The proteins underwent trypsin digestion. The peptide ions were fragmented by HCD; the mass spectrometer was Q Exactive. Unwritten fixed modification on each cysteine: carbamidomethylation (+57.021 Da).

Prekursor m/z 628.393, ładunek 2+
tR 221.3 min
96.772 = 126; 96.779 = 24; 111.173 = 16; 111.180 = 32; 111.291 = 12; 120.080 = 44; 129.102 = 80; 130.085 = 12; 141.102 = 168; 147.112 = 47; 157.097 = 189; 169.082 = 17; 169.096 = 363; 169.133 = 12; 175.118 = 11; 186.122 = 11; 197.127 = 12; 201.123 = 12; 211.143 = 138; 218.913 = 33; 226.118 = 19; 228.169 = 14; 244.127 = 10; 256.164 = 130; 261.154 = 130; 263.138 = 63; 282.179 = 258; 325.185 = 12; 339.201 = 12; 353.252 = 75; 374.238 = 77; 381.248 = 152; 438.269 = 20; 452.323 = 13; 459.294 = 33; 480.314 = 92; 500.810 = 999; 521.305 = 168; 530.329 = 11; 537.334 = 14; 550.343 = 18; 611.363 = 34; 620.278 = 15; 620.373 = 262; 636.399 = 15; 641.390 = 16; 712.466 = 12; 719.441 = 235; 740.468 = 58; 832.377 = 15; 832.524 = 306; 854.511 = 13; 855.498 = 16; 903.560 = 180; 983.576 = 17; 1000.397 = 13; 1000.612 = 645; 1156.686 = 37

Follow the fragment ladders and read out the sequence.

Precursor (2+) at m/z 628.393: neutral mass 1254.771 Da.

y series from the C-terminal end, starting value H2O + H+ (19.018):
y1 147.112: +128.094 = K
y2 261.154: +114.042 = N
y3 374.238: +113.084 = L/I
y4 521.305: +147.067 = F
y5 620.373: +99.068 = V
y6 719.441: +99.068 = V
y7 832.524: +113.083 = L/I
y8 903.560: +71.036 = A
y9 1000.612: +97.052 = P
Step from the final y ion to the whole peptide (MH+): 255.17 = tentatively R + V, order unknown

The b ladder begins at 1.007 (a proton) and is read from the N-terminus:
b? 157.097: +156.090 = tentatively R, or G + V, order unknown
b? 256.164: +99.067 = V
b? 537.334: +281.170 = a gap (residues unknown)
b? 636.399: +99.065 = V

So far the sequence reads (156.090 Da)VPALVVFLNK, with masses in place of the unread parts. L is written for L/I.

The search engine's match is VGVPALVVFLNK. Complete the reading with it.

156.090 = VG (calculated 156.090)
The whole peptide comes to 1254.770 Da, against 1254.771 measured.

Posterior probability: 99%
Matched peaks: 147.112 [y1], 261.154 [y2], 374.238 [y3], 521.305 [y4], 620.373 [y5], 719.441 [y6], 832.524 [y7], 903.560 [y8], 1000.612 [y9], 500.810 [y9(2+)], 550.343 [y10(2+)], 157.097 [b2], 256.164 [b3], 537.334 [b6], 636.399 [b7], 130.085 [y1-NH3], 244.127 [y2-NH3], 129.102 [a2], 228.169 [a3], 141.102 [PA-CO internal], 169.096 [PA internal], 169.133 [VP-CO internal], 197.127 [VP internal], 282.179 [PAL internal], 325.185 [GVPA internal], 381.248 [VPAL internal], 459.294 [LVVF internal], 480.314 [PALVV internal], 120.080 [F immonium]